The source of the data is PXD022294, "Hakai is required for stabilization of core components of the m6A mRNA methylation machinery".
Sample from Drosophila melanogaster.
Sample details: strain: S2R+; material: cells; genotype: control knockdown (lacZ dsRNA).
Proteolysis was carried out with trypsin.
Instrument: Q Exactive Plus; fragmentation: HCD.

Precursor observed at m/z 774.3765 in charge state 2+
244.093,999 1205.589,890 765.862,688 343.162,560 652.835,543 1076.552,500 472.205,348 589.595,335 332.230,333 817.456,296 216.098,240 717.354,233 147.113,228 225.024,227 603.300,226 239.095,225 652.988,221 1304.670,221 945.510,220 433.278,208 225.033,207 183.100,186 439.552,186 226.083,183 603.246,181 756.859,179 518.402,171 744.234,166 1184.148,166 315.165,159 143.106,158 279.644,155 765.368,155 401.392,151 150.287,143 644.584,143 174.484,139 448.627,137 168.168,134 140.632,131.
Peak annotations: b2 244.09, y10 1205.59, precursor-NH3²⁺ 765.86, b3 343.16, y11²⁺ 652.84, y9 1076.55, b4 472.21, y3 332.23, y7 817.46, a2 216.10, y12²⁺ 717.35, y1 147.11, y10²⁺ 603.30, y11 1304.67, y8 945.51, y4 433.28, b2-H2O 226.08, b5 603.25, a3 315.17, precursor-H2O²⁺ 765.37
First choice: NEVEMQQQQTGKK (0.99)
Modified residues: none
Error: -1.6 ppm
Matched intensity: 68%
Backbone bonds with an ion: 9 of 12
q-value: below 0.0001
Residues whose order the peaks leave open: G11-K12